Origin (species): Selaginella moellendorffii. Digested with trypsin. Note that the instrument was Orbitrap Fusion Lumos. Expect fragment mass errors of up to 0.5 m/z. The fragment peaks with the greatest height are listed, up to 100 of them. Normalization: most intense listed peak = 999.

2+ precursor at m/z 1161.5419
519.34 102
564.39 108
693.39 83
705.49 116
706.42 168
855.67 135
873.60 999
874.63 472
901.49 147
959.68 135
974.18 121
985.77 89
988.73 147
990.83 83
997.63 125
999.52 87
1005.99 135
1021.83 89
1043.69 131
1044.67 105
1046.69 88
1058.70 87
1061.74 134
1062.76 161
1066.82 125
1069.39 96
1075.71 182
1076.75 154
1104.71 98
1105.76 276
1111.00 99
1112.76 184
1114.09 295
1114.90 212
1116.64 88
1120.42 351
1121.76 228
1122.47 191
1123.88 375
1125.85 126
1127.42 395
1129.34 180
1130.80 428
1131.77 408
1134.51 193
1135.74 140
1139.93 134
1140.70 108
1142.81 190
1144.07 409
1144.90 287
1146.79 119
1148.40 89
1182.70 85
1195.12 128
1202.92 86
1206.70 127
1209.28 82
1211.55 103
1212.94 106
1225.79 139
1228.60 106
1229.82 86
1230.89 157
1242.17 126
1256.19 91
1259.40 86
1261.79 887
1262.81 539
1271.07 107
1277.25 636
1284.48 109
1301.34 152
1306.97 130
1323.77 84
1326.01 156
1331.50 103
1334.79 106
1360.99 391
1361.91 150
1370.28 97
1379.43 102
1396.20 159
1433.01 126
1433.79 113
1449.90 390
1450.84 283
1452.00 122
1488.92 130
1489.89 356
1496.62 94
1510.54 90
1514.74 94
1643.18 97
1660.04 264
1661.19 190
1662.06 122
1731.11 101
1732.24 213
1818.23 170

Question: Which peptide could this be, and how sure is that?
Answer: FEEVSAGNGAVVSSDPASVNEEK
Probability: 99%

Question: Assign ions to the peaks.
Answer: 519.34 (y4) | 705.49 (y6 +SV) | 873.60 (y8 +PA) | 988.73 (y9 +D) | 1075.71 (y10 +S) | 1261.79 (y12 +VS) | 1360.99 (y13 +V) | 1488.92 (y15 +GA) | 1660.04 (y17 +GN) | 1731.11 (y18 +A) | 1061.74 (b11) | 1334.79 (b14 +VSS) | 1449.90 (b15 +D) | 855.67 (y8-H2O) | 1058.70 (y10-NH3) | 1043.69 (b11-H2O) | 1142.81 (b12-H2O) | 564.39 (a5) | 874.63 (y8 13C) | 1076.75 (y10 13C) | 1262.81 (y12 13C) | 1361.91 (y13 13C) | 1450.84 (b15 13C) | 1661.19 (y17 13C)